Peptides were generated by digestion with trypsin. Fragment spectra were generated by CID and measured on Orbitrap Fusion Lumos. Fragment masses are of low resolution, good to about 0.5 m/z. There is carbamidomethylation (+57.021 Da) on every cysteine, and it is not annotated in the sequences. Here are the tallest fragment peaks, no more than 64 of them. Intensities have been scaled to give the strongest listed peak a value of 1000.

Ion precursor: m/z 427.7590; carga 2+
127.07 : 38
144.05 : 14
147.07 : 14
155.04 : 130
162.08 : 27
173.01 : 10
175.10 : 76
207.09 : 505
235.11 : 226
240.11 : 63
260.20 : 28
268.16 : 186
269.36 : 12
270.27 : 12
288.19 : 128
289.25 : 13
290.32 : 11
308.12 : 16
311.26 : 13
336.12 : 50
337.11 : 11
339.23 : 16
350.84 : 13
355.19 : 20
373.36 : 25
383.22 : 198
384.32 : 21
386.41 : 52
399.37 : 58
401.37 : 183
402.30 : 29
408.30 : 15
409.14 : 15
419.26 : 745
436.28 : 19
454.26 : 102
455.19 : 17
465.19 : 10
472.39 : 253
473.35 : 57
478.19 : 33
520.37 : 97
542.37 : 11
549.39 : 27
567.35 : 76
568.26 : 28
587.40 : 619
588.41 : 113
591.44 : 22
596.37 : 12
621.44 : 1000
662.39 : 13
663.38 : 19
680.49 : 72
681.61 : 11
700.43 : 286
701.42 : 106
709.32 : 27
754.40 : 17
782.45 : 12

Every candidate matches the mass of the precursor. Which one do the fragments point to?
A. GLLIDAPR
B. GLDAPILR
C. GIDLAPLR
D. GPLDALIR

(D)

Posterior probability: 99%
Assigned peaks:
* 175.10 = y1
* 288.19 = y2
* 401.37 = y3
* 472.39 = y4
* 587.40 = y5
* 700.43 = y6
* 399.37 = y7 2+
* 155.04 = b2
* 268.16 = b3
* 383.22 = b4
* 454.26 = b5
* 567.35 = b6
* 680.49 = b7
* 549.39 = b6-H2O
* 127.07 = a2
* 240.11 = a3
* 355.19 = a4
* 402.30 = y3 iso1
* 455.19 = b5 iso1
* 473.35 = y4 iso1
* 568.26 = b6 iso1
* 588.41 = y5 iso1
* 681.61 = b7 iso1
* 701.42 = y6 iso1